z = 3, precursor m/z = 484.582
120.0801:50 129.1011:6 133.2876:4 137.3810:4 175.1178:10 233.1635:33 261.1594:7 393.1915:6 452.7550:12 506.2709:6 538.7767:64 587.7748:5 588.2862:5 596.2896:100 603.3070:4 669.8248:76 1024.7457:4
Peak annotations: 596.2896: y10++, 669.8248: y11++, 538.7767: y9++, 120.0801: imm. F, 233.1635: a2, 452.7550: y7++, 175.1178: y1, 261.1594: b2, 393.1915: y3, 506.2709: y4, 587.7748: y10-NH3++
Best candidate: LFDGDRLEISMR
Confidence: 0.99
Next best: -
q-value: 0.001
Taxon: Caenorhabditis elegans
Neutral mass: 1450.724 Da
Stretches of unproven order: G4-D5, R6-E8, S10-M11

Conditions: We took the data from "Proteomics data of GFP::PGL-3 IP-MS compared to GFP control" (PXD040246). In terms of species, the sample is from Caenorhabditis elegans. Conditions of this sample: material: embryos; treatment: heat stress (26 °C); extract: GFP-Trap immunoprecipitation. Peptides were produced with trypsin as the protease. These are HCD spectra acquired on Orbitrap Exploris 480.